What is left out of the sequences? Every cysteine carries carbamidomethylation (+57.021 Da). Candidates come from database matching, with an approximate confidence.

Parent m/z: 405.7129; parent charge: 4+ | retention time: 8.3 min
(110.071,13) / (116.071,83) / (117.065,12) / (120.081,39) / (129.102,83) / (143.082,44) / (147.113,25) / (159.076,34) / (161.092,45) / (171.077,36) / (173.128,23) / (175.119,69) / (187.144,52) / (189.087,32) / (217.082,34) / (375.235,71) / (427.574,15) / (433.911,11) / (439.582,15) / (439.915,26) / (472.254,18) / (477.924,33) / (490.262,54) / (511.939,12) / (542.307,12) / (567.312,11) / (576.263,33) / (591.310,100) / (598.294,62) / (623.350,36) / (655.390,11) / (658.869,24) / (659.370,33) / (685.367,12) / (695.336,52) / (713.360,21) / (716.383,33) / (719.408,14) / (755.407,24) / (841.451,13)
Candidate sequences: {"STDALRQEKTDTVR": 0.99}
Calculated monoisotopic mass: 1618.8275 Da; Share of listed intensity explained: 48%; Cleavages seen: 8 of 13; Order not fixed by the main ion series: S1-T2, L5-E8, T12-V13
Assigned peaks:
  591.310 y5
  375.235 y3
  175.119 y1
  490.262 y4
  161.092 a2
  623.350 y10^2
  171.077 b2-18
  217.082 int. TD
  659.370 y11^2 M+1
  716.383 y12^2
  477.924 y12^3
  189.087 b2
  658.869 y11^2
  472.254 y4-18
  439.582 y11^3
  719.408 y6
  542.307 int. RQEK

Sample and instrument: The proteins underwent trypsin digestion. Measurements were performed with Q Exactive as the instrument.